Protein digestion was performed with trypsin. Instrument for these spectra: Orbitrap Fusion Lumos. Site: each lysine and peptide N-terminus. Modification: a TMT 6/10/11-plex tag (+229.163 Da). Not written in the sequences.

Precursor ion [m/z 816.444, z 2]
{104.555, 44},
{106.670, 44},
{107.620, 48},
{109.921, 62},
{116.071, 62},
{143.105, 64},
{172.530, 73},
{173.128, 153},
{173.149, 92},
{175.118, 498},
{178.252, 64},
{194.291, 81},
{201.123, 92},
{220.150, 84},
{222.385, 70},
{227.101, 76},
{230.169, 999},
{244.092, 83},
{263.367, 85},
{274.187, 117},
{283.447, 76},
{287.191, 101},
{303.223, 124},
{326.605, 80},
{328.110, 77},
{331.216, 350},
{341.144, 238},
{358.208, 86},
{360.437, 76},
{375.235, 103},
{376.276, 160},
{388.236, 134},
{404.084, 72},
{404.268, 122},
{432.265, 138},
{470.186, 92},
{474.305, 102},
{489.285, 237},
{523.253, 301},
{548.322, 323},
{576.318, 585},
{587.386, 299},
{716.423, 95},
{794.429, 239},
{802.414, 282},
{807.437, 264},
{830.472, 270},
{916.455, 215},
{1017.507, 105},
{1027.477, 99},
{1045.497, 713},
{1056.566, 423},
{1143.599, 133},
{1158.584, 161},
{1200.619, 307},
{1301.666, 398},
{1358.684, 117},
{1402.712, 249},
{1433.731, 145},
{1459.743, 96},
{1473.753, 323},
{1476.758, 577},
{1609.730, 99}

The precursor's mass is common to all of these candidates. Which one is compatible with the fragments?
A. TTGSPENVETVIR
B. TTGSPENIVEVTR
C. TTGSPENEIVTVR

The answer is C, TTGSPENEIVTVR. In terms of matched b and y ions, the counts are 13 for A, 14 for B and 19 for C.

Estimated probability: 99%
Peak assignments:
173.128,int(VT-CO)
175.118,y1
201.123,int(VT)
227.101,int(PE)
230.169,intact tag
244.092,int(EN)
274.187,y2
303.223,a1
331.216,b1
341.144,int(PEN)
358.208,y3-NH3
375.235,y3
404.268,a2
432.265,b2
470.186,int(PENE)
474.305,y4
489.285,b3
548.322,a4
576.318,b4
587.386,y5
716.423,y6
802.414,b6
807.437,p-H2O++
830.472,y7
916.455,b7
1017.507,a8
1045.497,b8
1056.566,y9
1143.599,y10
1158.584,b9
1200.619,y11
1301.666,y12